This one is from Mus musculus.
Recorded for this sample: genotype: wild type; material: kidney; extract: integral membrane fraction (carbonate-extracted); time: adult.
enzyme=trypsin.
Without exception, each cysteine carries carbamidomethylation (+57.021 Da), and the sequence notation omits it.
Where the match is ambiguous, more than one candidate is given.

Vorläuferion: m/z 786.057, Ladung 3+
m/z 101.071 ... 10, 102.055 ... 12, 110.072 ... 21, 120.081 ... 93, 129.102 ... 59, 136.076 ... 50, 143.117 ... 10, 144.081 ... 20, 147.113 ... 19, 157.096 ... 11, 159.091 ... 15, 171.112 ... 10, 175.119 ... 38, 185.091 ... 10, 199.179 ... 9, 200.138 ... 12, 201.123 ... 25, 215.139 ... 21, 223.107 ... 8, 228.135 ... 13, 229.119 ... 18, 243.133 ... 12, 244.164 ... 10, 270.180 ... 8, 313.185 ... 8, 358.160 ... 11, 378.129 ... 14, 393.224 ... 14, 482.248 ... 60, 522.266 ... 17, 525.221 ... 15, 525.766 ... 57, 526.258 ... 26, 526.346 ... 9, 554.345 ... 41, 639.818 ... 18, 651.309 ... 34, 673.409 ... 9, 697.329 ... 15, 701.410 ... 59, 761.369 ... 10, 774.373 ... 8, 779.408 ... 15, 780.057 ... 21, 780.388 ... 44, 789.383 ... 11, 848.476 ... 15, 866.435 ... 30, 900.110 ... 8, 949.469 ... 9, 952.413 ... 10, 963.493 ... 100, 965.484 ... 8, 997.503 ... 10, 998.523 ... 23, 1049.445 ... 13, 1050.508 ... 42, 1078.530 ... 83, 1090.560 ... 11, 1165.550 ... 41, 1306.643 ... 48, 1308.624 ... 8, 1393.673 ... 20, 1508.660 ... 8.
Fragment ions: y1 = 175.12, y3 = 393.22, y4 = 522.27, y5 = 651.31, y6 = 779.41, y7 = 866.44, y9 = 1050.51, y9 2+ = 525.77, y10 = 1165.55, y11 2+ = 639.82, b6 = 554.35, b7 = 701.41, b8 = 848.48, b9 = 963.49, b10 = 1078.53, b12 = 1306.64, b13 = 1393.67, b15 2+ = 789.38, a6 = 526.35, a7 = 673.41, precursor-H2O 3+ = 780.06, precursor-NH3 3+ = 780.39, int(GI-CO) = 143.12, int(SP-CO) = 157.10, int(GI) = 171.11, int(SP) = 185.09, int(DL-CO) = 201.12, int(GIG) = 228.14, int(DL) = 229.12, int(PSK) = 313.19, int(FDD) = 378.13, imm E = 102.06, imm F = 120.08
Possible identities:
1) RGIGGIFFDDLDSPSKEEAFR | 99%
Mods: none
Elemental formula: C105H158N28O34
Calculated mass: 2355.1495 Da
Intensity explained: 65%
Bonds covered: 14 of 20
Protein: Oxygen-dependent coproporphyrinogen-III oxidase, mitochondrial (Cpox, P36552)
Protein's organism: Mus musculus
Order taken from the database: R1-I6, A19-F20